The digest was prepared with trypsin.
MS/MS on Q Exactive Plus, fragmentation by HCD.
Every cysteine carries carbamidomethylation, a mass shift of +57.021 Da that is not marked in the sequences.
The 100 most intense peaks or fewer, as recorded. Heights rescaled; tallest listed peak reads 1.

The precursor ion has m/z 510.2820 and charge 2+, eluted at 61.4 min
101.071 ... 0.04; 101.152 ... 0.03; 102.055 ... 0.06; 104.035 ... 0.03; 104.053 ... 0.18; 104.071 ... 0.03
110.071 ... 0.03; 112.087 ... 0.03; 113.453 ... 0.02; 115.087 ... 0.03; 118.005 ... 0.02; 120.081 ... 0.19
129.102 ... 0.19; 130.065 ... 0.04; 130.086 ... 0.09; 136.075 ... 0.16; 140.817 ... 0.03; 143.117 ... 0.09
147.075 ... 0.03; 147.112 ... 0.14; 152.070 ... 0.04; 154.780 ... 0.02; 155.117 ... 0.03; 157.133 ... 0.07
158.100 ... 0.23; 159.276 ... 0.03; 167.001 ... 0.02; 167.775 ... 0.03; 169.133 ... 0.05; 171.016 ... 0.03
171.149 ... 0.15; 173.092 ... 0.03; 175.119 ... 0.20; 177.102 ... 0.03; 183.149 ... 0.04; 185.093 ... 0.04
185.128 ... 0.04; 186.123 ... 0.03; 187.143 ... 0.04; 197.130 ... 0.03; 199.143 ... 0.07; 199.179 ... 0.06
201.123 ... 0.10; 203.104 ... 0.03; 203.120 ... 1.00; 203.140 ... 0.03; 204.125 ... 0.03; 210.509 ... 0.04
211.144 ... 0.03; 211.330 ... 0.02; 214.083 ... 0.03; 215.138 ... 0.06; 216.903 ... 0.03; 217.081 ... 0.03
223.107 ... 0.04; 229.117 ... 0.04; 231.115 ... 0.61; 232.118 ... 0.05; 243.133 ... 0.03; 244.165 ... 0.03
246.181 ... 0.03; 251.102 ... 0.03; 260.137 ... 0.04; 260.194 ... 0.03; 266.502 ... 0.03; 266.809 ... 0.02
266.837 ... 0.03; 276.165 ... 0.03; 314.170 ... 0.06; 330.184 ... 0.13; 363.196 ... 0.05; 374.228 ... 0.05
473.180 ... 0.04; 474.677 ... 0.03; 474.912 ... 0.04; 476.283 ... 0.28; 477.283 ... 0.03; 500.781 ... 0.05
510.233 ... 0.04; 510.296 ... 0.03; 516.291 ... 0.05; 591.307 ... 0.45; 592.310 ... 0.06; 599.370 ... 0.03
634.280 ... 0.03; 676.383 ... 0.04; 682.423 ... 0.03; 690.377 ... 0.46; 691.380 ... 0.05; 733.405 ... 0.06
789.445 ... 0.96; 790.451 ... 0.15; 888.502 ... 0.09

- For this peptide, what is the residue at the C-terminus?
  Arginine, i.e. R.

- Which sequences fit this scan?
  MVVVDISTR
Probability: 99%

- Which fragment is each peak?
  203.120: a2 | 789.445: y7 | 231.115: b2 | 690.377: y6 | 591.307: y5 | 476.283: y4 | 175.119: y1 | 104.053: imm. M | 790.451: y7 13C | 171.149: int VV-CO | 330.184: b3 | 201.123: int IS | 199.143: int VV | 592.310: y5 13C | 314.170: int VVD | 363.196: y3 | 691.380: y6 13C | 232.118: b2 13C | 229.117: int DI | 204.125: a2 13C | 477.283: y4 13C | 112.087: imm. R-NH3 | 276.165: y2

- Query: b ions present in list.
  b2 and b3.

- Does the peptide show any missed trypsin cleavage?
  No missed sites.

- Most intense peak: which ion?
  The ion a2 gives the peak at m/z 203.120; it corresponds to the first 2 residues (MV), charge 1+, minus CO.

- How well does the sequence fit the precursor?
  The expected m/z is 510.2813, making the error +1.3 ppm.